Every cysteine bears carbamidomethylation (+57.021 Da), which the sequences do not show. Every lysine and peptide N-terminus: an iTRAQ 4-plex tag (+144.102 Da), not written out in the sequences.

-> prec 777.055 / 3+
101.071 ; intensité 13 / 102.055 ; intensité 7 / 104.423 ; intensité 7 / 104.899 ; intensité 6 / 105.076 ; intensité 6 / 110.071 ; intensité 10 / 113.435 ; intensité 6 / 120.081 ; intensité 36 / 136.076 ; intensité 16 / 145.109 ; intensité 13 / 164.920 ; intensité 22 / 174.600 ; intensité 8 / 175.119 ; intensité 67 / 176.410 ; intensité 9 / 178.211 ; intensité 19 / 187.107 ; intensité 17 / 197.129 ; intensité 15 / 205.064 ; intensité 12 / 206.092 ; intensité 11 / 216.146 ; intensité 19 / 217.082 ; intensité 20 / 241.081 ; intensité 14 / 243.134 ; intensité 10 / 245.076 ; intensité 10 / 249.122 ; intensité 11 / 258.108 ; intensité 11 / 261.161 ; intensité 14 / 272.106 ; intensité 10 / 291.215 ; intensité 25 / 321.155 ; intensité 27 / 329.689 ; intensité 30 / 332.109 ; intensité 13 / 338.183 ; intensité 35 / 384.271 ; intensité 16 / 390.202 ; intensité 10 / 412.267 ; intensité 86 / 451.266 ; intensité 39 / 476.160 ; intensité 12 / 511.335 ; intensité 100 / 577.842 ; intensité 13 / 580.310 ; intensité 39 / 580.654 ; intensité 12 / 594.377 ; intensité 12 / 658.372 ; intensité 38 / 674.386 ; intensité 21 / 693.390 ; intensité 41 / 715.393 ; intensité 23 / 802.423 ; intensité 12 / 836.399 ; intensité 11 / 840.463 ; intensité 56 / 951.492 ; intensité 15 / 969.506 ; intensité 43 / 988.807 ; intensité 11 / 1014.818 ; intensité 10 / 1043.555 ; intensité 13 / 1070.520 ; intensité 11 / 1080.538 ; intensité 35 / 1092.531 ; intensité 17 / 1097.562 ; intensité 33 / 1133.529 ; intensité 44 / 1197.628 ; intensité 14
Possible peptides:
1. APVVM(ox)GSSEDVQEFLEIYR, probability 99%
Elemental formula: C100[13C]3H161N24[15N]O34S; Monoisotopic mass: 2328.1429 Da; Protein: Fructose-1,6-bisphosphatase 1 (Fbp1, Q9QXD6); Protein positions: 315-333; Protein's organism: Mus musculus; Measured neutral mass: 2328.143 Da; Order not shown by the fragments: P2-V3, S8-D10
Assigned peaks:
y1 175.119
y2 338.183
y3 451.266
y4 580.310
y5 693.390
y6 840.463
y7 969.506
y8 1097.562
y14++ 836.399
b1 216.146
b3 412.267
b4 511.335
b5 658.372
b6 715.393
b7 802.423
b10 1133.529
y2-NH3 321.155
y7-H2O 951.492
y8-NH3 1080.538
b5-CH4SO 594.377
a3 384.271
internal-PV 197.129
internal-M(ox)G 205.064
internal-SE 217.082
internal-LE 243.134
internal-ED 245.076
internal-QE 258.108
internal-FL 261.161
internal-SED 332.109
internal-EFL 390.202
imm(Q) 101.071
imm(E) 102.055
imm(F) 120.081
imm(Y) 136.076
tag ion 145.109

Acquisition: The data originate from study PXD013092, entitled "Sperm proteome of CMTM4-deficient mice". The sample comes from Mus musculus. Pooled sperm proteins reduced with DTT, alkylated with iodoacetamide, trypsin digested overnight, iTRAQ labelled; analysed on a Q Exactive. Protease used: trypsin. Mass spectrometer used: Q Exactive.